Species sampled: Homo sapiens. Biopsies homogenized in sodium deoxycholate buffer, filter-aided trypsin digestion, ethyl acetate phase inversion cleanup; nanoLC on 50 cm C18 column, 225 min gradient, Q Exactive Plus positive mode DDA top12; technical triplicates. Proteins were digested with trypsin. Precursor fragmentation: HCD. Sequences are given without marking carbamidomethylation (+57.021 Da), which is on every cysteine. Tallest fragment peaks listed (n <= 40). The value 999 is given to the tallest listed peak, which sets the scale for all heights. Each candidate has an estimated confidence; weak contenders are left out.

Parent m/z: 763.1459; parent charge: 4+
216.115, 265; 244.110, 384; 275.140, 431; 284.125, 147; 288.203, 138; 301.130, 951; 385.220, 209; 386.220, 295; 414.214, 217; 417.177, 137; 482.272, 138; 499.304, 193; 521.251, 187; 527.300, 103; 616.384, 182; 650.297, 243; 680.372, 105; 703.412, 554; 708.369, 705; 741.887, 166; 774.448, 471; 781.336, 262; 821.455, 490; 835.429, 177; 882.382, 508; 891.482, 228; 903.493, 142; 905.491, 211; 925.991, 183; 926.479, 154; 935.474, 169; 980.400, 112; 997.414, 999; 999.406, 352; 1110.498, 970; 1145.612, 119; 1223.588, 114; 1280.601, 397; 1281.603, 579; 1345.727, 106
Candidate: RVEPPELPADLQHWISYNEASSQLLR picked at isotope +1 (fairly confident)
Chemical formula: C136H210N38O42; Intensity explained: 33%; Bonds covered: 12 of 25; From protein: Protein THEM6 (THEM6, Q8WUY1); Residues: 171-196; Species: Homo sapiens; Stretches of unproven order: R1-E3, P5-E6, P8-Q12, W14-I15, S16-N18, S22-L24, L25-R26
Annotated peaks: 288.203 (y2); 616.384 (y5); 703.412 (y6); 774.448 (y7); 903.493 (y8); 385.220 (b3); 482.272 (b4); 708.369 (b6); 821.455 (b7); 1345.727 (b12); 741.887 (b13^2); 891.482 (b15^2); 925.991 (b16-H2O^2); 926.479 (b16-NH3^2); 680.372 (a6); 284.125 (internal PAD)